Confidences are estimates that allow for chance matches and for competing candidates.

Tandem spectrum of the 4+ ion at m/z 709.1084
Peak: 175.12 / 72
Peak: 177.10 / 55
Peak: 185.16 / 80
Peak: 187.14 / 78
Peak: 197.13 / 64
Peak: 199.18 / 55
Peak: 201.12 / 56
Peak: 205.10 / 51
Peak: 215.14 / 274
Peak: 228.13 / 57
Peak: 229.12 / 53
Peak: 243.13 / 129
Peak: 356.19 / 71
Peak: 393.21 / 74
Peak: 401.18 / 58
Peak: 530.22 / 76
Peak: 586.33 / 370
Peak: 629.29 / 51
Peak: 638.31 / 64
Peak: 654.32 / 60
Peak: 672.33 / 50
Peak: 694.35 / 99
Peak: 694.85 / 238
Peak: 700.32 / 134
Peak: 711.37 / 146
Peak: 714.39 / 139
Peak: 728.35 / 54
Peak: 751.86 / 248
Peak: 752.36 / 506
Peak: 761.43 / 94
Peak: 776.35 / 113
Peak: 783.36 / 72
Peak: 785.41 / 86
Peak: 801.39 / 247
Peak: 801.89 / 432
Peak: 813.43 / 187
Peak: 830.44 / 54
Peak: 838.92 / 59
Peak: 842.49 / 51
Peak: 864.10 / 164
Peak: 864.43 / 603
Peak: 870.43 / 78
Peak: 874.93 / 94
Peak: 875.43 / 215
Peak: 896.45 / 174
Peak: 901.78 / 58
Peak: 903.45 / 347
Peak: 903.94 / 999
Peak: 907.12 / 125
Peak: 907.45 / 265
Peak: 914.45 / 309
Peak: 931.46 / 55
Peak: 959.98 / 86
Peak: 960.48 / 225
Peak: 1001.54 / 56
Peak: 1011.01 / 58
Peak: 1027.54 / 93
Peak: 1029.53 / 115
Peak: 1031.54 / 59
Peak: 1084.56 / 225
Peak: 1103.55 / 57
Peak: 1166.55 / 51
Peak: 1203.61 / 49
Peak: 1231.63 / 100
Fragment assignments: 175.12 = y1; 401.18 = y3; 530.22 = y4; 629.29 = y5; 776.35 = y6; 638.31 = y10^2; 694.85 = y11^2; 752.36 = y12^2; 801.89 = y13^2; 875.43 = y14^2; 903.94 = y15^2; 960.48 = y16^2; 1011.01 = y17^2; 864.43 = y22^3; 907.45 = y23^3; 243.13 = b2; 700.32 = b6; 914.45 = b8; 1027.54 = b9; 1084.56 = b10; 1231.63 = b11; 1029.53 = b18^2; 896.45 = b8-H2O; 215.14 = a2; 672.33 = a6; 177.10 = int GF-CO; 201.12 = int DI-CO; 205.10 = int GF; 229.12 = int DI
Call: LEGERDITLGFVDLLRDDFVEQ[Ammonia-loss]DR
P(correct): 0.70

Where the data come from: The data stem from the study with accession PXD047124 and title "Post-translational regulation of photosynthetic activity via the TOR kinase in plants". This one is from Nicotiana benthamiana. Recorded for this sample: material: leaf; treatment: vehicle (DMSO). Digested with trypsin. The spectra come from Q Exactive, and fragmentation was by HCD.